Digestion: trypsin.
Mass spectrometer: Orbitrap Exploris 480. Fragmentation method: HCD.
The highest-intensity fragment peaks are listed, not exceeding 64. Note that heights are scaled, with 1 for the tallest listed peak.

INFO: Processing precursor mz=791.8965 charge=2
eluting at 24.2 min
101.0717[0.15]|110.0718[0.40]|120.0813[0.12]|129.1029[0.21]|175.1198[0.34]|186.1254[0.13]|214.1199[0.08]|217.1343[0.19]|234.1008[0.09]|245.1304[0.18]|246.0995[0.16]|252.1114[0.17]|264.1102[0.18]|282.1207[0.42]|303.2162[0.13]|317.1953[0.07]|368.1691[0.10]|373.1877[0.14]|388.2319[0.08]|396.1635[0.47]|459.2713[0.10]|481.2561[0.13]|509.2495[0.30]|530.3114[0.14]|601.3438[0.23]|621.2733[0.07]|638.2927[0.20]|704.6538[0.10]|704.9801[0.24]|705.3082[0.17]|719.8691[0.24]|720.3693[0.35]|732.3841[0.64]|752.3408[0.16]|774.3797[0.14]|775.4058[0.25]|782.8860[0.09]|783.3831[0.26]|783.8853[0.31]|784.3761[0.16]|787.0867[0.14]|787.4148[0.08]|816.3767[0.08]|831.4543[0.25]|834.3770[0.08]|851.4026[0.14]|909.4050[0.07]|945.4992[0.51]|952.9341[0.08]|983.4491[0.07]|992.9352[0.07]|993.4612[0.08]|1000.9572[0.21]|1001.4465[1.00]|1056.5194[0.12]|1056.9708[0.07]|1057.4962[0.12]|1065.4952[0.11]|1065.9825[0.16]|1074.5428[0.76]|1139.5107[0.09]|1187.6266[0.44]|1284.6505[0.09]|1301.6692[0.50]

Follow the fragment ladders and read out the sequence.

The precursor sits at m/z 791.8965 with charge 2+, so the neutral mass is 1581.778 Da.

y series (read from the C-terminus; start 19.018, water plus a proton):
y1 175.1198: +156.1020 = R
y3 317.1953: +142.0755 = possibly A + A
y4 388.2319: +71.0366 = A
y5 459.2713: +71.0394 = A
y6 530.3114: +71.0401 = A
y7 601.3438: +71.0324 = A
y8 732.3841: +131.0403 = M
y9 831.4543: +99.0702 = V
y10 945.4992: +114.0449 = N
y11 1074.5428: +129.0436 = E
y12 1187.6266: +113.0838 = L/I
y13 1301.6692: +114.0426 = N
How far from the last y ion to MH+? 281.12 = a stretch that the mass alone does not identify

From a start of one proton (1.007), the b ions read from the N-terminal end:
b? 282.1207: +281.1134 = a stretch that the mass alone does not identify
b? 396.1635: +114.0428 = N
b? 509.2495: +113.0860 = L/I
b? 638.2927: +129.0432 = E
b? 752.3408: +114.0481 = N
b? 851.4026: +99.0618 = V

Partial sequence: (281.1134 Da)NLENVMAAAA(142.0755 Da)R. L stands for leucine or isoleucine, which have the same mass.

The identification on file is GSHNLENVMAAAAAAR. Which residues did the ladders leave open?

- GSH: calculated 281.112, observed 281.1134
- AA: calculated 142.074, observed 142.0755
Whole peptide: calculated 1581.768 Da, measured 1581.778.

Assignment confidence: 99%
Fragment ions:
| m/z | ion |
|---|---|
| 1074.5428 | y(11) |
| 732.3841 | y(8) |
| 945.4992 | y(10) |
| 1301.6692 | y(13) |
| 396.1635 | b(4) |
| 1187.6266 | y(12) |
| 282.1207 | b(3) |
| 110.0718 | H immonium |
| 720.3693 | y(14)++ isotope |
| 175.1198 | y(1) |
| 783.8853 | precursor-NH3++ isotope |
| 509.2495 | b(5) |
| 783.3831 | precursor-NH3++ |
| 831.4543 | y(9) |
| 719.8691 | y(14)++ |
| 601.3438 | y(7) |
| 638.2927 | b(6) |
| 264.1102 | b(3)-H2O |
| 252.1114 | internal-HN |
| 752.3408 | b(7) |
| 851.4026 | b(8) |
| 530.3114 | y(6) |
| 186.1254 | internal-NV-CO |
| 481.2561 | a(5) |
| 459.2713 | y(5) |
| 368.1691 | a(4) |
| 782.8860 | precursor-H2O++ |
| 1284.6505 | y(13)-NH3 |
| 388.2319 | y(4) |
| 214.1199 | internal-NV |
| 834.3770 | b(8)-NH3 |
| 317.1953 | y(3) |